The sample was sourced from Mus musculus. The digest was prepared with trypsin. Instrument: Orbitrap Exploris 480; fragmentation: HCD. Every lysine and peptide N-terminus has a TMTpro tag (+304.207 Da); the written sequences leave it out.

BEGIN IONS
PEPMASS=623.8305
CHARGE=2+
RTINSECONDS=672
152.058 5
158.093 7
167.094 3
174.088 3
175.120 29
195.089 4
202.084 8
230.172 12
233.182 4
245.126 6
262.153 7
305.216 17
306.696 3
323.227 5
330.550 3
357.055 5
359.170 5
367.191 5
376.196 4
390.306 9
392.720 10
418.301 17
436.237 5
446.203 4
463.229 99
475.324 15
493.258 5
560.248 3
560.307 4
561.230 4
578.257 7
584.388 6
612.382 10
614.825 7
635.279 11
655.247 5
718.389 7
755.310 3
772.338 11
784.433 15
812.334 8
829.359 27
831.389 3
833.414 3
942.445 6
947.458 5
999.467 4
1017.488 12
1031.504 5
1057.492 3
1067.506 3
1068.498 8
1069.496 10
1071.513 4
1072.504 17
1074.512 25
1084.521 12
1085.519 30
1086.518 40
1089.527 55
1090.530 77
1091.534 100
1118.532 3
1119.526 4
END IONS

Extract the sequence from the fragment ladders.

Precursor m/z = 623.8305, charge = 2+, neutral mass = 1245.646 Da.

y series, read from the C-terminus, starting from water plus a proton (19.018):
y1 175.120: +156.102 = R
y2 262.153: +87.033 = S
y3 376.196: +114.043 = N
y4 463.229: +87.033 = S
y5 578.257: +115.028 = D
y6 635.279: +57.022 = G
y7 772.338: +137.059 = H
y8 829.359: +57.021 = G
From the last y ion up to MH+: 417.29 = L/I with the terminal +304.21

b ions in order from the N-terminus, measured from a proton (1.007):
b1 418.301: +417.294 = L/I with the terminal +304.21
b2 475.324: +57.023 = G
b3 612.382: +137.058 = H
b5 784.433: +172.051 = a gap, perhaps D + G

LGHGDSNSR is the matched peptide, and its calculated mass is 1245.639 Da. The masses do not tell L from I, so that choice is not read from the ladders.

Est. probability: 0.99
Peaks accounted for:
175.120	y1
262.153	y2
376.196	y3
463.229	y4
578.257	y5
635.279	y6
772.338	y7
829.359	y8
418.301	b1
475.324	b2
612.382	b3
784.433	b5
392.720	b5^2+
436.237	b6^2+
493.258	b7^2+
158.093	y1-NH3
245.126	y2-NH3
359.170	y3-NH3
446.203	y4-NH3
560.248	y5-H2O
561.230	y5-NH3
755.310	y7-NH3
812.334	y8-NH3
390.306	a1
584.388	a3
614.825	precursor-H2O^2+
305.216	tag ion